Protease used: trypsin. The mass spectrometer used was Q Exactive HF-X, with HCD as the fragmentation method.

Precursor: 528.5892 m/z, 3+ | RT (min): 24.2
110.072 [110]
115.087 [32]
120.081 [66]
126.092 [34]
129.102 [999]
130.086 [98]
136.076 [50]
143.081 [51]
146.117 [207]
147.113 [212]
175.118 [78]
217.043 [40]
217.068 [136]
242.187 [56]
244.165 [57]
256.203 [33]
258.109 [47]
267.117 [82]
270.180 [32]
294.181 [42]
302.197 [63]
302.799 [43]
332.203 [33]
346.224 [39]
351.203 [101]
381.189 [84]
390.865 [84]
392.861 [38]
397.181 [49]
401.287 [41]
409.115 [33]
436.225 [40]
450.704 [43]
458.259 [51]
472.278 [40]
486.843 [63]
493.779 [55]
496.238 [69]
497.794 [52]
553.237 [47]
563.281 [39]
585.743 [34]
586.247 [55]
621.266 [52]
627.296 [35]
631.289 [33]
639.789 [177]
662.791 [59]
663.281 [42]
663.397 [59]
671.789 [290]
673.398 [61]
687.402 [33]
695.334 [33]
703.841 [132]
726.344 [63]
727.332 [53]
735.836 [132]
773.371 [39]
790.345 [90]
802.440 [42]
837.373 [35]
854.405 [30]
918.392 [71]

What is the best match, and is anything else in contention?
1. IKTADHQYM[Oxidation]EGFK (confident, 99%)

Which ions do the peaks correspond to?
147.113  y1
294.181  y2
351.203  y3
790.345  y6
585.743  y9^2
621.266  y10^2
671.789  y11^2
735.836  y12^2
242.187  b2
129.102  y1-18
130.086  y1-17
563.281  y5-64
726.344  y6-64
854.405  y7-64
450.704  y7-18^2
639.789  y11-64^2
662.791  y11-18^2
663.281  y11-17^2
703.841  y12-64^2
110.072  imm(H)
120.081  imm(F)
136.076  imm(Y)

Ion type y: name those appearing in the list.
y1, y2, y3, y6, y9, y10, y11 and y12.

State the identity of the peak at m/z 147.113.
Assignment for m/z 147.113: y1, i.e. the last residue (K), charge 1+.